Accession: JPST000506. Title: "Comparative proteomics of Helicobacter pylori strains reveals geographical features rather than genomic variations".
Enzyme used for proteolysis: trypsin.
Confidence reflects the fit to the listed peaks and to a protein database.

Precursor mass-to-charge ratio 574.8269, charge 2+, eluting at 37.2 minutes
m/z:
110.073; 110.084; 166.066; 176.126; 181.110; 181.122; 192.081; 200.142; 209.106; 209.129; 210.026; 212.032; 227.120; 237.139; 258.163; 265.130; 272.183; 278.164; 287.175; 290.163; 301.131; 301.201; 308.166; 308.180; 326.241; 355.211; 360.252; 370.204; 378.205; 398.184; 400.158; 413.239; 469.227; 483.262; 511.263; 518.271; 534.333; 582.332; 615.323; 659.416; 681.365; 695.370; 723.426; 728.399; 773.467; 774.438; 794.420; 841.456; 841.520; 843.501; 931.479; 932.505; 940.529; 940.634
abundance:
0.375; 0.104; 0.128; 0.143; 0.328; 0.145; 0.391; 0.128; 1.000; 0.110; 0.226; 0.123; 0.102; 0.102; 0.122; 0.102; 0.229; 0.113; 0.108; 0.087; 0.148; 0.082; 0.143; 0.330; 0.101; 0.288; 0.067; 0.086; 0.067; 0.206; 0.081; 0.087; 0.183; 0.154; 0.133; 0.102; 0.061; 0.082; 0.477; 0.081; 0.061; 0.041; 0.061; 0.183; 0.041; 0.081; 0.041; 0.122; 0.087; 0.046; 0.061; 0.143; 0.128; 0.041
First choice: AHVILPYHAK - 0.99
Molecular formula: C55H85N15O12 | Theoretical neutral mass: 1147.6502 Da | Precursor mass error: -9.5 ppm | Backbone bonds with an ion: 6 of 9 | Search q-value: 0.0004 | Taxon: Helicobacter pylori | Precursor neutral mass: 1147.639 Da | Order taken from the database: A1-H2, H8-K10
Peak identities: 110.073: H immonium | 181.110: a2 | 209.106: b2 | 290.163: b3-H2O | 308.166: b3 | 326.241: internal-VIL | 355.211: y3 | 398.184: internal-PYH | 511.263: internal-LPYH | 518.271: y4 | 534.333: b5 | 615.323: y5 | 728.399: y6